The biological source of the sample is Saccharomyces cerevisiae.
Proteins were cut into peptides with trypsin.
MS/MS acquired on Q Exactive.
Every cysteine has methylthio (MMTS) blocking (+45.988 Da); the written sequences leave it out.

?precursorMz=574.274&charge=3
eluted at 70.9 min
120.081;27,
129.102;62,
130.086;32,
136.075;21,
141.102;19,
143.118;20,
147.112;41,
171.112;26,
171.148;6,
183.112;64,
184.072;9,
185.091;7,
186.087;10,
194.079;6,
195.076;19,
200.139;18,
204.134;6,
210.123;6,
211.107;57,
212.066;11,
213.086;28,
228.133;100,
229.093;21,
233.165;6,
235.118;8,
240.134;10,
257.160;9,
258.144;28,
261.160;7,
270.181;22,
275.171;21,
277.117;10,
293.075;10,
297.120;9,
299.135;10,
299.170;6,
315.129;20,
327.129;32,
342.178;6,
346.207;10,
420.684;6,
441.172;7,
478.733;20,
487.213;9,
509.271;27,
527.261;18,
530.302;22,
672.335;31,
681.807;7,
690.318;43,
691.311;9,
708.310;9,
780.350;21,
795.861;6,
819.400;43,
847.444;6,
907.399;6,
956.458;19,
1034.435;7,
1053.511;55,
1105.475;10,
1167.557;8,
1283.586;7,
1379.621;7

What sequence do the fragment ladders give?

The 3+ precursor ion, m/z 574.274, has neutral mass 1719.800 Da.

For the y series, read from the C-terminus and start from water plus a proton (19.018):
y1 147.112: +128.094 = K
y2 275.171: +128.059 = Q
y3 346.207: +71.036 = A
y4 509.271: +163.064 = Y
y5 672.335: +163.064 = Y
y6 819.400: +147.065 = F
y7 956.458: +137.058 = H
y8 1053.511: +97.053 = P
y9 1167.557: +114.046 = N
y11 1379.621: +212.064 = a gap, perhaps D + P
Taking the last y ion from MH+ leaves 341.19 = a stretch of undetermined residues

b series | from N-terminus | start H+ (1.007):
b2 228.133: +227.126 = a gap, perhaps A + R, or L/I + N, or Q + V
b3 342.178: +114.045 = N

Putting the steps together: <gap 227.126>N<gap 212.064>NPHFYYAQK. This is not a full sequence.

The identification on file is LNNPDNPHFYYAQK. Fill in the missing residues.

227.126 = LN (calculated 227.127)
212.064 = PD (calculated 212.080)
The whole peptide comes to 1719.801 Da, against 1719.800 measured.

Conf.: 0.99
Matched peaks:
120.081	F immonium
129.102	y1-H2O
130.086	y1-NH3
136.075	Y immonium
147.112	y1
185.091	internal PD-CO
200.139	a2
210.123	b2-H2O
211.107	b2-NH3
213.086	internal PD
228.133	b2
229.093	internal NN
235.118	internal PH
257.160	y2-H2O
258.144	y2-NH3
275.171	y2
327.129	internal NPD
342.178	b3
346.207	y3
441.172	internal NNPD
478.733	y7^2+
509.271	y4
527.261	y8^2+
672.335	y5
681.807	y11-NH3^2+
690.318	y11^2+
708.310	internal PHFYY
795.861	y13-NH3^2+
819.400	y6
956.458	y7
1053.511	y8
1167.557	y9
1379.621	y11